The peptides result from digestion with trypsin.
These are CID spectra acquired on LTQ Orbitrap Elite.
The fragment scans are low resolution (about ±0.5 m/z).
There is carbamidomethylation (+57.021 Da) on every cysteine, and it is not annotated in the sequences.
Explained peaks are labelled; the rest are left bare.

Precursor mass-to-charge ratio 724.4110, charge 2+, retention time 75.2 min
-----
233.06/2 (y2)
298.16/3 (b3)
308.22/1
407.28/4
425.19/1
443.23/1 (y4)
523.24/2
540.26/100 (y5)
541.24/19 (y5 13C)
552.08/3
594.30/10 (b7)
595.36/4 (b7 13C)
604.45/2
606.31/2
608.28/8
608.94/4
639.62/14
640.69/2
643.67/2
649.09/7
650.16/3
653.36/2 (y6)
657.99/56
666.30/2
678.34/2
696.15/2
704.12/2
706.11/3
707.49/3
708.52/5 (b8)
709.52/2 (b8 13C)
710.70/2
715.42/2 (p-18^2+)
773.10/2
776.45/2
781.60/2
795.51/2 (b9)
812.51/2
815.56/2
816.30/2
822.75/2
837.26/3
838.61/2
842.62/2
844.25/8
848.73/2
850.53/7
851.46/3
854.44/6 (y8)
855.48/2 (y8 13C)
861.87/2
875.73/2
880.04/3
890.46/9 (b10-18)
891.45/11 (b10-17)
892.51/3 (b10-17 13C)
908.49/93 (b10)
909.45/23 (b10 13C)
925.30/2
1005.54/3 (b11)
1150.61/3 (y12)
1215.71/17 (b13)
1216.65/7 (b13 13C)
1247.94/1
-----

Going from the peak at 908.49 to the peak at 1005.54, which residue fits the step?
The interval measures 97.05 and matches proline (P), residue mass 97.05.

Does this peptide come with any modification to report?
Negative.

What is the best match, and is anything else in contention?
LIAGPAANSLPPIVD (confidence 99%)